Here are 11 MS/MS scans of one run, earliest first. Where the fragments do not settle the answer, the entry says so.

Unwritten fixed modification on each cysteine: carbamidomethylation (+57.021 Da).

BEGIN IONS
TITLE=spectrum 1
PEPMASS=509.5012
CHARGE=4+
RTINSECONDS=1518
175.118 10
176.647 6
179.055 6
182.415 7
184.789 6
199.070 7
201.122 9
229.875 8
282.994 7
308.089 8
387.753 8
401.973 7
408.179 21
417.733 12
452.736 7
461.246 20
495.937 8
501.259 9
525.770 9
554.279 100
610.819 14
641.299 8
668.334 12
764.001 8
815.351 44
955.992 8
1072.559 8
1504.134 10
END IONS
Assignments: [(175.118, "y1"), (408.179, "b7++"), (417.733, "y7++"), (452.736, "y8-NH3++"), (461.246, "y8++"), (525.770, "y9++"), (554.279, "y10++"), (610.819, "y11++"), (641.299, "y17+++"), (668.334, "y12++"), (815.351, "b7")]
Candidates:
#1 LGRDEEDIGESPTSAFRR (90%)
From protein: Na+/H+ antiporter (MSMEG_0764, A0QQI2) | Species: Mycolicibacterium smegmatis

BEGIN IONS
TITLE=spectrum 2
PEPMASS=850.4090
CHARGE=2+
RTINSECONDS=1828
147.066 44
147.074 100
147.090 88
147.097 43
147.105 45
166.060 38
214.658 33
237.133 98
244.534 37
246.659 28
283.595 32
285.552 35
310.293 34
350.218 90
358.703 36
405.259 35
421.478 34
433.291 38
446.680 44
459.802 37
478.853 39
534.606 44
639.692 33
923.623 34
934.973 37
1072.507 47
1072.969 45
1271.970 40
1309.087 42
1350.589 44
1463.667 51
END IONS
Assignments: [(237.133, "b2"), (350.218, "b3"), (1072.507, "y9"), (1350.589, "y11"), (1463.667, "y12")]
Candidates:
#1 VHLYDAFGYKESDR (60%)
#2 something else (40%)

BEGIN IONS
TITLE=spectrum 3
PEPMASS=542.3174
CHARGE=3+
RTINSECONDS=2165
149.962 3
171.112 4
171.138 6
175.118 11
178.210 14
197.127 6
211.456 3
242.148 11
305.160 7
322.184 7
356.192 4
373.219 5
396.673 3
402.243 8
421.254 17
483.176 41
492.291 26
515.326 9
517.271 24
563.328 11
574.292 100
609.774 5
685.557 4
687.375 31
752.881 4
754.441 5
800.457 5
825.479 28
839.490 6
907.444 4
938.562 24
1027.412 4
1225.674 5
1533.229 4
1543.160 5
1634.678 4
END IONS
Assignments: [(171.112, "internal LG"), (175.118, "y1"), (356.192, "y3-NH3"), (373.219, "y3"), (517.271, "y5"), (574.292, "y6"), (687.375, "y7"), (754.441, "b8"), (800.457, "y8"), (825.479, "b9"), (938.562, "b10")]
Candidates:
#1 VKVLGEGAALLGGSPTR (90%)
From protein: Pre-mycofactocin glycosyltransferase (mftF, A0QSC1) | Species: Mycolicibacterium smegmatis
Another precursor seems to contribute: GALQQSMDNNAAVFR (3+, m/z 541.26): b3 242.148, y2 322.184, y3 421.254, y4 492.291, y5 563.328

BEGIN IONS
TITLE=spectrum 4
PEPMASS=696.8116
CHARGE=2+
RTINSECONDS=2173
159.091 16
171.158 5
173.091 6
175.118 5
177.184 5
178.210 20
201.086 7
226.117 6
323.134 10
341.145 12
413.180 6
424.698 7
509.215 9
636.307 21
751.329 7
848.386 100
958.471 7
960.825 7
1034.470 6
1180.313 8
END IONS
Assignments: [(159.091, "immonium W"), (173.091, "a2"), (175.118, "y1"), (201.086, "b2"), (341.145, "b4-H2O"), (424.698, "y7++"), (509.215, "y8-NH3++"), (636.307, "y5"), (751.329, "y6"), (848.386, "y7"), (1034.470, "y8")]
Candidates:
#1 EAASWPDGQEFR (99%)

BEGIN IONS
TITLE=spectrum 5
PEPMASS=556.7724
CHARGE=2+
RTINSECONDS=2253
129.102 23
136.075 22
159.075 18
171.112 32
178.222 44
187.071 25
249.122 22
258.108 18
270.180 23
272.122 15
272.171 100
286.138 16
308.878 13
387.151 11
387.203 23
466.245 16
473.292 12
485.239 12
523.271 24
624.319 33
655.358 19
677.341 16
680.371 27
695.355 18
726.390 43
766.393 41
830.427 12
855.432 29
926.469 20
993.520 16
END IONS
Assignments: [(136.075, "immonium Y"), (159.075, "a2"), (187.071, "b2"), (258.108, "b3"), (272.122, "internal AAE"), (387.151, "b4"), (655.358, "y5"), (726.390, "y6"), (855.432, "y7"), (926.469, "y8")]
Candidates:
#1 DAAEAVAFYR (90%)
From protein: ABC transporter domain protein (MSMEI_3568, I7GA58) | Species: Mycolicibacterium smegmatis

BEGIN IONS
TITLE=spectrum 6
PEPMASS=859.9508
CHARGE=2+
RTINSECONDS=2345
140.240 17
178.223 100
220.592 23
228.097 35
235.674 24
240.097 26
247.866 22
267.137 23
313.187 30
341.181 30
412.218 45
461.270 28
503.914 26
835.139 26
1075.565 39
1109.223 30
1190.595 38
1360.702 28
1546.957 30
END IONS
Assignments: [(228.097, "b3-H2O"), (341.181, "b4-H2O"), (412.218, "b5-H2O"), (461.270, "y5"), (1075.565, "y13"), (1190.595, "y14"), (1360.702, "y16")]
Candidates:
#1 ASSIAVDGGTAASGILGSGK (60%)
#2 something else (40%)

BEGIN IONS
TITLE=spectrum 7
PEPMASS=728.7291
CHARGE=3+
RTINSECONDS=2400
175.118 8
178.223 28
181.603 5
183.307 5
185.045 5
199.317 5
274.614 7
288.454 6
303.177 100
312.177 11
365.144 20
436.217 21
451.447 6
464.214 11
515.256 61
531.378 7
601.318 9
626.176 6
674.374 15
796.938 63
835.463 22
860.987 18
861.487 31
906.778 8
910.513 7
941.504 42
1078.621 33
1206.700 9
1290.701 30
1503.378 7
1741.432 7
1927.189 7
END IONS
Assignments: [(175.118, "y1"), (303.177, "y2"), (365.144, "b3"), (436.217, "a4"), (464.214, "b4"), (515.256, "y4"), (674.374, "y18+++"), (796.938, "y14++"), (835.463, "b15++"), (860.987, "y15++"), (861.487, "y15++ isotope"), (910.513, "y16++"), (941.504, "b17++")]
Candidates:
#1 YSNVKPLLGEAIRLDPDQR (90%)

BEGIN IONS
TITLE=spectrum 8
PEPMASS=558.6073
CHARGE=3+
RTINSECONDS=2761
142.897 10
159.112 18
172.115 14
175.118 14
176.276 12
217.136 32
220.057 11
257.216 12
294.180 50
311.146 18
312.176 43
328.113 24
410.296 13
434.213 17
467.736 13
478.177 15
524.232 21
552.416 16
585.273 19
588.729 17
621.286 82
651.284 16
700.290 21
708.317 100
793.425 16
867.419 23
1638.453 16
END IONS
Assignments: [(294.180, "y2"), (311.146, "y5++"), (328.113, "internal PDD"), (434.213, "b7++"), (524.232, "y4"), (621.286, "y5"), (708.317, "y6"), (867.419, "b7")]
Candidates:
#1 FKEFLDSVSPDDFK (90%)
From protein: BFN domain-containing protein (MSMEG_3645, A0QYG0) | Species: Mycolicibacterium smegmatis

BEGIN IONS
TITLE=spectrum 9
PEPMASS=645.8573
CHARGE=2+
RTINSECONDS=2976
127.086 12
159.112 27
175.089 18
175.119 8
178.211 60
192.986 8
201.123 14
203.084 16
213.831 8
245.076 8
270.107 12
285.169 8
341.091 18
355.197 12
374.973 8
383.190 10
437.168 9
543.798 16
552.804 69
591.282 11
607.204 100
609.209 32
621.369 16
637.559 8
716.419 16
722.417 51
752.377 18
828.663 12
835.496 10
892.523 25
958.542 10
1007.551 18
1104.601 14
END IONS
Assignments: [(159.112, "a2"), (175.119, "y1"), (270.107, "internal PDG"), (383.190, "internal PDGL"), (543.798, "y10-H2O++"), (552.804, "y10++"), (621.369, "y5"), (722.417, "y6"), (835.496, "y7"), (892.523, "y8"), (1007.551, "y9"), (1104.601, "y10")]
Candidates:
#1 SVPDGLTYGLLR (99%)

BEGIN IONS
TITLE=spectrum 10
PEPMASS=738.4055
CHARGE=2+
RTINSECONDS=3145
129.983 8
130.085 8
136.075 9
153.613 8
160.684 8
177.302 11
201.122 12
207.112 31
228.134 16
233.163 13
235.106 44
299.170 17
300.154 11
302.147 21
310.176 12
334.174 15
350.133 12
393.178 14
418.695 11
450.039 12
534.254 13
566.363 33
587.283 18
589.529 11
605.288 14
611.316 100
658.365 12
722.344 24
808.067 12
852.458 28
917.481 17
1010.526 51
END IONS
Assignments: [(228.134, "b2"), (299.170, "b3"), (658.365, "y6"), (917.481, "y9")]
Candidates:
#1 QVALFSATMPAAIR (90%)
From protein: ATP-dependent RNA helicase DeaD (deaD, A0R2A4) | Species: Mycolicibacterium smegmatis
Another precursor seems to contribute: SFVEAAQGNDAISAIQPGFYK (3+, m/z 738.37): b2 235.106, y2 310.176, b3 334.174, b5 534.254, y5 611.316, y7 852.458, y9 1010.526

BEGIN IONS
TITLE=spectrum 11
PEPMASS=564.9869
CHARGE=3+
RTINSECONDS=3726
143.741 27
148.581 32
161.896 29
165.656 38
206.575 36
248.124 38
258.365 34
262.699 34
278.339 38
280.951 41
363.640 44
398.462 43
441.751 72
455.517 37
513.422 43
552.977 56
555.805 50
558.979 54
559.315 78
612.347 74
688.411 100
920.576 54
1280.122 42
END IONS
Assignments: [(441.751, "y7++"), (555.805, "y9++"), (558.979, "parent-H2O+++"), (559.315, "parent-NH3+++"), (612.347, "y10++"), (688.411, "y5")]
Candidates:
#1 QLDLLLDGHTLLWR (90%)

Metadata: Organism: Mycolicibacterium smegmatis. Anti-FLAG M2 resin immunoprecipitation from lysates, elution with 3x FLAG peptide, tryptic digestion; nanoLC on Acclaim PepMap100 50 cm column coupled to Orbitrap Fusion Lumos, label-free. Sample details: material: cells; genotype: wild type (untagged); time: stationary phase (24 h); medium: Middlebrook 7H9 with 0.2% glycerol and 0.05% Tween 80; extract: anti-FLAG immunoprecipitation eluate. Proteins were subjected to digestion with trypsin. The instrument in this experiment was Orbitrap Fusion Lumos; ions were fragmented by HCD.